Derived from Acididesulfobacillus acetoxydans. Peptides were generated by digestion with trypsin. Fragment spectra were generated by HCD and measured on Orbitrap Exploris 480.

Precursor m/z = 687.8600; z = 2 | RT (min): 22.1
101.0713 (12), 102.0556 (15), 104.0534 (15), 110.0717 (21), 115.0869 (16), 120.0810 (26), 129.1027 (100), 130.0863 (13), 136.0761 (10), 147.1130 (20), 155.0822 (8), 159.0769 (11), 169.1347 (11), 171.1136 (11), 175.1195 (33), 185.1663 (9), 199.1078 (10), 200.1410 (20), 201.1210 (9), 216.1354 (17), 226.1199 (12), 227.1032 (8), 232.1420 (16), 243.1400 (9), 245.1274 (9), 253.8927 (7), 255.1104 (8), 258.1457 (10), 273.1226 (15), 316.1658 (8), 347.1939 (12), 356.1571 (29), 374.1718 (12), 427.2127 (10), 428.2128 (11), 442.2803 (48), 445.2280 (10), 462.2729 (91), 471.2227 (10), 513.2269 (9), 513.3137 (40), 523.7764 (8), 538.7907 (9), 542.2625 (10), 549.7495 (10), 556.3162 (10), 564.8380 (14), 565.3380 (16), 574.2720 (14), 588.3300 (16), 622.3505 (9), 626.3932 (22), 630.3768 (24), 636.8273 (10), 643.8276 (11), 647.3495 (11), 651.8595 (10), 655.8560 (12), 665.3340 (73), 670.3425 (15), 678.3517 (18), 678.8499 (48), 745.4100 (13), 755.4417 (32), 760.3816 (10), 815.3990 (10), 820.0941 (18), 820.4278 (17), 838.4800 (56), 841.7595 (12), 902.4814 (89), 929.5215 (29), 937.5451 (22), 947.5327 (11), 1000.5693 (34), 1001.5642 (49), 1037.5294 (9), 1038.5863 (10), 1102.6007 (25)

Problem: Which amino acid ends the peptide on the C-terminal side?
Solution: It is arginine (R).

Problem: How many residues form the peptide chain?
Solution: 13 amino acid residues.

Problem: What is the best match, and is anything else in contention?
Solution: TGNTVM[+15.9949]ELAGPLR [0.99]

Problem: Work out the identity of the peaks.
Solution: Imm-E 102.0556, Imm-M 104.0534, b2 159.0769, y1 175.1195, int. AGP 226.1199, a3 245.1274, b3-H2O 255.1104, b3 273.1226, b4-H2O 356.1571, b4 374.1718, y4 442.2803, y5 513.3137, y6 626.3932, prec-CH4SO++ 655.8560, prec-H2O++ 678.8499, y7 755.4417, y8-CH4SO 838.4800, y8 902.4814, y9-CH4SO 937.5451, y9 1001.5642, y10 1102.6007
Likely co-fragmented peptide: MNKAELVAAVAEK/2 at m/z 687.38, with y1 147.1130, y3 347.1939, b4 445.2280, b5 574.2720, y10 1000.5693